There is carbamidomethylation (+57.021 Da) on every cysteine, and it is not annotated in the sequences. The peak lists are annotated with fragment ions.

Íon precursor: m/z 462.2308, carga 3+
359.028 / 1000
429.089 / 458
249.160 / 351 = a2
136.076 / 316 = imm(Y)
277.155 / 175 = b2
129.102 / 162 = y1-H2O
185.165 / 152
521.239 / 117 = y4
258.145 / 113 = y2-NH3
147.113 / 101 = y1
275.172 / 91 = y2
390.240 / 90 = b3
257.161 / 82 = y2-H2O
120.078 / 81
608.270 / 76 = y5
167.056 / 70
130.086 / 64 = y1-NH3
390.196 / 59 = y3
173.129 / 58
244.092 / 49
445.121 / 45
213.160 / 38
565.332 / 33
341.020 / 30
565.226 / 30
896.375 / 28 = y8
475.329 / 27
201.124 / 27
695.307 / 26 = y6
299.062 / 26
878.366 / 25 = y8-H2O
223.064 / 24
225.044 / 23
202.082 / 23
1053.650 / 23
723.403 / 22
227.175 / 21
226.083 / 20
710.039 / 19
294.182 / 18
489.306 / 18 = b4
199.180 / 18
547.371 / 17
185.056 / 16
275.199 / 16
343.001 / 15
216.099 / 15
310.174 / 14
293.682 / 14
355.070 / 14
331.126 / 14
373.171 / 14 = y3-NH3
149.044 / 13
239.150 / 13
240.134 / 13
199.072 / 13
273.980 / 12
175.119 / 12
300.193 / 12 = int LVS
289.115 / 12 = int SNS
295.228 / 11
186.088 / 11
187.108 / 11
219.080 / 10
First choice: YILVSNSSMDQK
Assignment confidence: very high, 99%
Alternative assignments: none
Molecular formula: C59H97N15O21S
Monoisotopic mass: 1383.6704 Da
Matched intensity: 43%
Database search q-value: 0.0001
Organism: Plasmodium falciparum

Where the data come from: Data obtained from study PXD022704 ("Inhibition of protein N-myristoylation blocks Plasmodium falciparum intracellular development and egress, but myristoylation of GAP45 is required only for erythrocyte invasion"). Organism of origin: Plasmodium falciparum 3D7. Saponin-lysed parasites; YnMyr-labelled proteins clicked to AzTB biotin, neutravidin-enriched, reduced, alkylated, on-bead trypsin digested, StageTip desalted; nanoLC C18 50 cm, Q Exactive DDA HCD, label-free quantification. Recorded for this sample: strain: 3D7; material: schizont-stage parasites (saponin-lysed infected erythrocytes); treatment: vehicle (DMSO); time: 11 hours labelling, 34 to 45 hours post-invasion; medium: RPMI 1640 with Albumax II; extract: YnMyr-labelled proteins, neutravidin enriched. Proteins were digested with trypsin. Acquisition instrument: Q Exactive.